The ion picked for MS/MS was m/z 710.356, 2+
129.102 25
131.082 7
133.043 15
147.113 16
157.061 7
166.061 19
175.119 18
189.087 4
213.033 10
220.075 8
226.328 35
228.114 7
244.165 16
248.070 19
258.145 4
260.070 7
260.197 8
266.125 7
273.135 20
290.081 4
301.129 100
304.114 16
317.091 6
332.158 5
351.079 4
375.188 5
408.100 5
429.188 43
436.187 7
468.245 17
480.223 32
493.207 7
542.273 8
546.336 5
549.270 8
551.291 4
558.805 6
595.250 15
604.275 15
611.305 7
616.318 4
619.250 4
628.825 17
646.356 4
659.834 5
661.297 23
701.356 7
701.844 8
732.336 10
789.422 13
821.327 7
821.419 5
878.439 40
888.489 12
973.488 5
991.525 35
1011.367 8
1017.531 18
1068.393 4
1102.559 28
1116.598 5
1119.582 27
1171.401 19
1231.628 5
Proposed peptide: YHQIGSGKC(+57.02)EIK 0.99
Elemental formula: C61H98N18O19S; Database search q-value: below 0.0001; Source protein: Heterogeneous nuclear ribonucleoprotein D-like (Hnrnpdl, Q3SWU3); Protein positions: 198-209; Order not fixed by the main ion series: S6-K8, C9-E10
Peak assignments:
129.102,y1-H2O
133.043,imm. C(cam)
147.113,y1
258.145,int IGS
260.197,y2
266.125,int HQ
273.135,a2
290.081,int C(+57.02)E
301.129,b2
429.188,b3
542.273,b4
549.270,y4
551.291,y10-H2O++
628.825,y11++
701.356,prec-H2O++
701.844,prec-NH3++
821.419,y7
878.439,y8
991.525,y9
1102.559,y10-NH3
1119.582,y10

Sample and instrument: Sample source (organism): Rattus norvegicus. Experimental condition: strain: Brown Norway; material: visual cortex; treatment: orchiectomy. The proteins were cleaved with trypsin. Spectrometer: Orbitrap Exploris 480.